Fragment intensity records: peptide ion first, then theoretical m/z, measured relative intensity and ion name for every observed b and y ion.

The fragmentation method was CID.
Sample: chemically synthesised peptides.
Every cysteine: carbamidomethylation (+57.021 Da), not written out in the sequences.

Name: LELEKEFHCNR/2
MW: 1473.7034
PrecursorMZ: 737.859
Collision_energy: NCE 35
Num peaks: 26
243.134 153 b2+
289.162 65 y2+
307.181 21 b5++
356.218 93 b3+
367.164 38 y5++
445.237 20 b7++
449.193 360 y3+
485.261 157 b4+
495.732 170 y7++
560.254 301 y8++
586.251 586 y4+
593.782 52 b9++
613.356 60 b5+
616.796 999 y9++
681.317 194 y10++
733.320 455 y5+
742.398 28 b6+
862.362 775 y6+
889.467 190 b7+
990.457 426 y7+
1026.526 254 b8+
1119.500 128 y8+
1186.556 42 b9+
1232.584 74 y9+
1300.599 61 b10+
1361.627 3 y10+

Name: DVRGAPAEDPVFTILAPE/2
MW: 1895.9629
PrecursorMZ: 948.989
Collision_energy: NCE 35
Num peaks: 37
316.150 38 y3+
371.204 7 b3+
428.225 6 b4+
429.234 13 y4+
456.215 2 b9++
499.262 35 b5+
542.318 18 y5+
554.275 4 b11++
596.315 1 b6+
627.809 15 b12++
643.366 9 y6+
667.352 8 b7+
678.333 22 b13++
734.875 72 b14++
790.435 16 y7+
791.417 238 b15++
796.395 57 b8+
826.936 999 b16++
841.941 3 y16++
875.462 54 b17++
889.503 1 y8+
891.475 7 y17++
911.422 60 b9+
986.556 29 y9+
1008.474 1 b10+
1101.583 12 y10+
1107.543 30 b11+
1230.625 1 y11+
1254.611 35 b12+
1301.662 3 y12+
1355.659 65 b13+
1398.715 34 y13+
1468.743 61 b14+
1469.752 55 y14+
1526.774 2 y15+
1581.827 91 b15+
1652.864 490 b16+

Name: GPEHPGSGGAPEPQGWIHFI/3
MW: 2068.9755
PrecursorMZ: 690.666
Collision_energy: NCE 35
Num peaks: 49
208.618 1 y3++
211.095 3 b4++
265.160 1 y4++
279.170 54 y2+
284.124 29 b3+
288.132 3 b6++
331.648 2 b7++
358.200 7 y5++
360.159 61 b8++
388.670 4 b9++
416.229 71 y3+
421.183 62 b4+
424.188 100 b10++
450.740 8 y7++
472.715 68 b11++
499.266 902 y8++
518.236 15 b5+
529.313 109 y4+
537.236 344 b12++
575.257 34 b6+
585.762 74 b13++
612.314 999 y10++
647.833 111 y11++
649.792 291 b14++
662.289 161 b7+
676.343 43 y12++
678.302 107 b15++
704.854 8 y13++
715.393 64 y5+
719.311 55 b8+
771.342 119 b16++
772.414 249 y6+
776.332 37 b9+
825.407 156 y16++
827.884 102 b17++
847.369 800 b10+
893.937 13 y17++
896.414 205 b18++
900.473 27 y7+
944.422 15 b11+
958.458 11 y18++
969.948 19 b19++
997.525 529 y8+
1073.465 649 b12+
1126.568 22 y9+
1170.517 4 b13+
1223.621 52 y10+
1355.597 1 b15+
1541.677 1 b16+

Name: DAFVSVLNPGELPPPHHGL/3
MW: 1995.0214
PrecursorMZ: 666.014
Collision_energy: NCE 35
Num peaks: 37
187.071 1 b2+
189.123 1 y2+
232.124 1 y4++
326.182 1 y3+
329.177 3 y6++
334.140 141 b3+
377.703 13 y7++
433.208 95 b4+
434.245 20 y8++
463.241 3 y4+
520.240 27 b5+
527.277 6 y10++
560.294 4 y5+
575.804 48 y11++
619.309 52 b6+
632.825 132 y12++
657.347 36 y6+
689.367 485 y13++
732.393 51 b7+
738.902 146 y14++
754.399 62 y7+
782.418 999 y15++
831.952 508 y16++
835.930 4 b16++
846.436 9 b8+
867.484 16 y8+
904.460 4 b17++
905.486 129 y17++
932.971 20 b18++
943.488 5 b9+
996.526 1 y9+
1000.510 2 b10+
1053.548 3 y10+
1129.552 5 b11+
1150.600 7 y11+
1242.636 2 b12+
1264.643 1 y12+

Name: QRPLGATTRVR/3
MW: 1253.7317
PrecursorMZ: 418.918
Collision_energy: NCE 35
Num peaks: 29
143.087 3 b2++
175.119 81 y1+
191.614 5 b3++
215.648 5 y3++
266.172 18 y4++
274.187 30 y2+
276.666 15 b5++
285.167 65 b2+
312.185 14 b6++
316.696 27 y5++
352.214 19 y6++
380.725 109 y7++
413.233 999 b8++
430.288 8 y3+
437.267 32 y8++
485.793 525 y9++
491.283 167 b9++
495.304 26 b4+
531.336 29 y4+
540.817 103 b10++
552.325 37 b5+
623.362 49 b6+
632.384 7 y5+
703.421 1 y6+
724.410 7 b7+
760.442 7 y7+
825.458 4 b8+
873.526 1 y8+
970.579 1 y9+

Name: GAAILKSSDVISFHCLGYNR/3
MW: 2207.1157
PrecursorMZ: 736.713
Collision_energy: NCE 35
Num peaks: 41
255.127 3 y4++
289.162 71 y2+
313.187 141 b4+
321.203 9 b7++
391.684 29 y6++
422.232 11 b9++
426.271 108 b5+
452.225 40 y3+
460.214 192 y7++
509.247 190 y4+
528.308 28 b11++
533.748 75 y8++
554.366 71 b6+
577.264 111 y9++
622.331 265 y5+
633.806 63 y10++
641.398 134 b7+
645.359 52 b13++
683.340 276 y11++
713.888 212 b14++
782.361 363 y6+
784.370 201 y13++
793.903 377 b15++
827.886 999 y14++
843.457 181 b9+
850.445 80 b16++
891.933 666 y15++
919.420 304 y7+
942.525 142 b10+
948.475 755 y16++
960.488 220 b18++
1005.017 34 y17++
1055.609 86 b11+
1066.489 87 y8+
1142.642 27 b12+
1153.521 127 y9+
1266.605 27 y10+
1289.710 60 b13+
1365.673 6 y11+
1480.700 22 y12+
1654.764 14 y14+

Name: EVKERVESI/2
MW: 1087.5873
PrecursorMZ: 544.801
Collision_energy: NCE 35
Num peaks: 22
219.134 197 y2+
229.118 32 b2+
302.177 1 y5++
321.682 45 b5++
348.177 65 y3+
357.213 36 b3+
366.698 1 y6++
371.216 18 b6++
430.745 676 y7++
435.738 169 b7++
447.245 61 y4+
479.254 566 b8++
480.280 999 y8++
486.256 40 b4+
603.346 249 y5+
642.357 53 b5+
732.389 418 y6+
741.425 62 b6+
860.484 197 y7+
870.468 87 b7+
957.500 43 b8+
959.552 2 y8+

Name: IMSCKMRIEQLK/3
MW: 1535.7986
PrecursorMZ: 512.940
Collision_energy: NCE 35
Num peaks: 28
147.113 3 y1+
245.132 50 b2+
259.153 1 y4++
260.197 8 y2+
332.164 6 b3+
376.169 2 b6++
388.255 12 y3+
393.745 10 y6++
454.219 17 b7++
459.265 41 y7++
517.298 5 y4+
523.313 18 y8++
575.282 14 b9++
603.328 104 y9++
620.289 5 b5+
630.382 31 y5+
639.312 54 b10++
646.844 999 y10++
695.854 66 b11++
712.365 612 y11++
751.330 3 b6+
786.483 3 y6+
907.431 2 b7+
917.524 4 y7+
1020.515 1 b8+
1045.619 1 y8+
1149.558 1 b9+
1277.616 2 b10+

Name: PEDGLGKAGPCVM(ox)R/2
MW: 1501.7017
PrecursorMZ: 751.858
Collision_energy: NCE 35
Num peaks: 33
227.103 50 b2+
322.154 33 y2+
342.130 333 b3+
384.698 2 b8++
399.151 82 b4+
413.209 4 b9++
421.223 24 y3+
467.733 12 y8++
496.244 78 y9++
512.235 181 b5+
552.786 41 y10++
569.257 59 b6+
581.253 999 y4+
581.297 999 y11++
591.285 8 b12++
638.810 814 y12++
664.802 11 b13++
678.306 270 y5+
697.352 570 b7+
703.332 112 y13++
735.328 907 y6+
768.389 303 b8+
806.365 971 y7+
825.410 188 b9+
922.463 97 b10+
934.460 150 y8+
991.481 596 y9+
1082.494 37 b11+
1104.565 36 y10+
1161.587 155 y11+
1181.562 91 b12+
1276.614 37 y12+
1328.597 71 b13+

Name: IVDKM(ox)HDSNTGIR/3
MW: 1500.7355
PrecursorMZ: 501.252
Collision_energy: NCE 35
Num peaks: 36
173.116 3 y3++
175.119 13 y1+
213.160 70 b2+
223.640 2 y4++
228.644 2 b4++
288.203 3 y2+
302.162 1 b5++
324.177 1 y6++
328.187 22 b3+
345.224 38 y3+
370.692 28 b6++
381.691 5 y7++
428.205 166 b7++
446.272 41 y4+
450.220 21 y8++
456.282 6 b4+
471.721 36 b8++
523.738 45 y9++
528.743 34 b9++
560.315 53 y5+
579.266 33 b10++
587.785 82 y10++
603.317 7 b5+
607.777 7 b11++
645.299 999 y11++
647.347 158 y6+
664.319 16 b12++
694.833 278 y12++
740.376 15 b6+
762.374 62 y7+
855.403 5 b7+
899.433 15 y8+
942.435 1 b8+
1046.468 6 y9+
1056.478 1 b9+
1214.547 1 b11+

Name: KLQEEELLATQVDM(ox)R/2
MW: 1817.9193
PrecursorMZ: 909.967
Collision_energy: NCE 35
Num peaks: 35
322.154 291 y2+
370.245 46 b3+
437.181 106 y3+
475.242 3 y8++
499.287 95 b4+
536.250 94 y4+
578.316 15 b10++
596.306 14 y10++
628.330 93 b5+
642.346 7 b11++
664.308 193 y5+
691.880 14 b12++
725.348 36 y12++
749.393 24 b13++
757.373 177 b6+
765.356 690 y6+
789.377 24 y13++
822.911 6 b14++
836.393 999 y7+
845.919 66 y14++
870.457 422 b7+
949.477 565 y8+
983.541 678 b8+
1054.578 557 b9+
1062.561 307 y9+
1155.626 204 b10+
1191.604 231 y10+
1283.684 169 b11+
1320.646 197 y11+
1382.753 179 b12+
1449.689 158 y12+
1497.780 773 b13+
1577.748 44 y13+
1644.815 27 b14+
1690.832 58 y14+

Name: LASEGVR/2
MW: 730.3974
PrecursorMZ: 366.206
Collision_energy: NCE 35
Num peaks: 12
175.119 58 y1+
185.128 434 b2+
272.160 74 b3+
274.145 62 y5++
274.187 62 y2+
331.209 137 y3+
401.203 44 b4+
458.225 14 b5+
460.251 74 y4+
547.283 999 y5+
557.293 22 b6+
618.321 151 y6+

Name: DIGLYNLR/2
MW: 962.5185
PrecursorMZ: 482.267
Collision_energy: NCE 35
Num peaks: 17
175.119 15 y1+
229.118 356 b2+
283.158 3 y4++
286.140 239 b3+
288.203 32 y2+
339.700 8 y5++
368.211 50 y6++
399.224 337 b4+
402.246 139 y3+
424.753 27 y7++
562.287 76 b5+
565.309 833 y4+
676.330 14 b6+
678.393 92 y5+
735.415 999 y6+
789.414 17 b7+
848.499 1 y7+